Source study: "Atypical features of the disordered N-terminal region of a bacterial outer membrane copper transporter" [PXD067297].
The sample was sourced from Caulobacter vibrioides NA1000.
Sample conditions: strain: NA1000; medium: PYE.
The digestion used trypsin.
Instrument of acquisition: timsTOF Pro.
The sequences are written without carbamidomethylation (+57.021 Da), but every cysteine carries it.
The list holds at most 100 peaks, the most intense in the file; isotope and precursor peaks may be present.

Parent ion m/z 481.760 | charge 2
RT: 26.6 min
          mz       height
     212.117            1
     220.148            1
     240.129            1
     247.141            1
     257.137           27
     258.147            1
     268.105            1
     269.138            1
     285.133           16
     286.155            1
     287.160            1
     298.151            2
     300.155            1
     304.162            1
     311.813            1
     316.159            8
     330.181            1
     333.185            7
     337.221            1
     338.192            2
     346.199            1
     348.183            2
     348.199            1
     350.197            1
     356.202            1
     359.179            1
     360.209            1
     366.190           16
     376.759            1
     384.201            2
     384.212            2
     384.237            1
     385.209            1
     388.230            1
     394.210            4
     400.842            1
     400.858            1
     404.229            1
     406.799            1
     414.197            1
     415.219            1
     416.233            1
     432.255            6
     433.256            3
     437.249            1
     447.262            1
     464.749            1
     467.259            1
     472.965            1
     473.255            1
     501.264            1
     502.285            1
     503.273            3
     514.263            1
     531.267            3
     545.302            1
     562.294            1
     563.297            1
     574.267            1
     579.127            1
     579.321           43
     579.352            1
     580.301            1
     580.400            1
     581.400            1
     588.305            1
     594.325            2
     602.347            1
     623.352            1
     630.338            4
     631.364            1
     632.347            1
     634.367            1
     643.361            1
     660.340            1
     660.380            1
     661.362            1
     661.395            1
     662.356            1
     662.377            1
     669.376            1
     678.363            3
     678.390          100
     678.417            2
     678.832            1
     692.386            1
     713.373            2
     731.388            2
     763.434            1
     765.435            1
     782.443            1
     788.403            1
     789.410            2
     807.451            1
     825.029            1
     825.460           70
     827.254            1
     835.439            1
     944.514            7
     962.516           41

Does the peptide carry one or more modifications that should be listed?
Nope.

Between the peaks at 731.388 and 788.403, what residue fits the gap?
The step is 57.015; glycine (G) has residue mass 57.021 and matches it.

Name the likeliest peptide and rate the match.
HFVFVTGR
Confidence in the match: confident, 99%

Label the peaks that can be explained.
333.19 is y3+, 432.26 is y4+, 579.32 is y5+, 678.39 is y6+, 825.46 is y7+, 285.13 is b2+, 384.20 is b3+, 531.27 is b4+, 630.34 is b5+, 731.39 is b6+, 366.19 is b6++, 788.40 is b7+, 316.16 is y3-NH3+, 562.29 is y5-NH3+, 660.38 is y6-H2O+, 661.36 is y6-NH3+, 807.45 is y7-H2O+, 404.23 is y7-H2O++, 713.37 is b6-H2O+, 257.14 is a2+, 356.20 is a3+, 503.27 is a4+, 473.26 is precursor-NH3++, 962.52 is precursor+, 247.14 is internal FV, 394.21 is internal FVF, 433.26 is y4+ 13C

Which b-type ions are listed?
b2, b3, b4, b5, b6 and b7.

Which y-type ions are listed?
y3, y4, y5, y6 and y7.